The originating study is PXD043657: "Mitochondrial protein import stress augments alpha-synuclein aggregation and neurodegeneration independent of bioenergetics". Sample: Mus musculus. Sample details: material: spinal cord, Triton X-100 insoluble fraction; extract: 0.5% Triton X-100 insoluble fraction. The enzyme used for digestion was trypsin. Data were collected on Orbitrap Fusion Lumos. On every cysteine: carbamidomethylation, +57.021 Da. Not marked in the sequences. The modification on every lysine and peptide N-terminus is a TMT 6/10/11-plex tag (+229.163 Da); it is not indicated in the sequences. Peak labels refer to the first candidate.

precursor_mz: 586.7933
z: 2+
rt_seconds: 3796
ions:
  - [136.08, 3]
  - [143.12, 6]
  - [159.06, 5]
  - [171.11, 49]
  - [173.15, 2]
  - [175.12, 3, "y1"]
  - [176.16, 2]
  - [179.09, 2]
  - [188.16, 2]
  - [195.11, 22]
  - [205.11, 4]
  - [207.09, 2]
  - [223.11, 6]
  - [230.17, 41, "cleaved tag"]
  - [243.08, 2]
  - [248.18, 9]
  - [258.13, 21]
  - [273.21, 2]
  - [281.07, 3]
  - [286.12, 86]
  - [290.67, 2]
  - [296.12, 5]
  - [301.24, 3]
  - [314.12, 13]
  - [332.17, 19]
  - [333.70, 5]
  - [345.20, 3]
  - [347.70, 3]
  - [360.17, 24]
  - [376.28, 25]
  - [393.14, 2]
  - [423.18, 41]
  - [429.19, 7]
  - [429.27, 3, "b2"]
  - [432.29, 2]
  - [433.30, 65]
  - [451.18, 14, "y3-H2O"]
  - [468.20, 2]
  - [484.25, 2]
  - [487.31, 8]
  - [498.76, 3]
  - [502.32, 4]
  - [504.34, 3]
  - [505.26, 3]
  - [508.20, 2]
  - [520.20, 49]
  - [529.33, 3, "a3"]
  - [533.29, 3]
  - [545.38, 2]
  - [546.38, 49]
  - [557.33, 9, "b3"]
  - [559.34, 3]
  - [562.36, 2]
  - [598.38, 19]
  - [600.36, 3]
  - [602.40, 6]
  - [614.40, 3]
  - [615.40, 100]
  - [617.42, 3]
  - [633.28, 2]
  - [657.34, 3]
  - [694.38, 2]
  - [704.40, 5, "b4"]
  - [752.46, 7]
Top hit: QAQFM[Oxidation]M[Oxidation]R, 0.90
Mods: oxidation on M5 and oxidation on M6
Molecular formula: C46[13C]4H82N13[15N]O14S2
Theoretical neutral mass: 1171.5681 Da
Precursor error: +3.4 ppm
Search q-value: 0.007
Protein match: Protein piccolo (Pclo, Q9QYX7)